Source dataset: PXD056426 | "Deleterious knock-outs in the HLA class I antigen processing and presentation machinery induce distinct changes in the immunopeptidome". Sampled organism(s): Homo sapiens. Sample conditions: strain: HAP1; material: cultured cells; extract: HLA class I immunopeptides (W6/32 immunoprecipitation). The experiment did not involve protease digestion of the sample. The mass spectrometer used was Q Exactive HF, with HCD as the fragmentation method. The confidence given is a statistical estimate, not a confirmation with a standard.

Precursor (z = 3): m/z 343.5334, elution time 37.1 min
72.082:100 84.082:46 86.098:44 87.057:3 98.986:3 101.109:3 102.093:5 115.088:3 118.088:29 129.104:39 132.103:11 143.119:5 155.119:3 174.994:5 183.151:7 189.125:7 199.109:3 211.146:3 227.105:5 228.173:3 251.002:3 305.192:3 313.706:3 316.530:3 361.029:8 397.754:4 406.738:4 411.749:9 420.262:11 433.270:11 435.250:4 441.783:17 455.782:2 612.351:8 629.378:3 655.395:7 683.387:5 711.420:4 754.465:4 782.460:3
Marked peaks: [(72.082, "imm. V"), (84.082, "imm. K-NH3"), (86.098, "imm. L/I"), (101.109, "imm. K"), (132.103, "y1"), (189.125, "y2"), (612.351, "b5")]
Top candidate: RETKPEVGL, probability 75%; else LREAAALGDI, probability 10%
Measured neutral mass: 1027.578 Da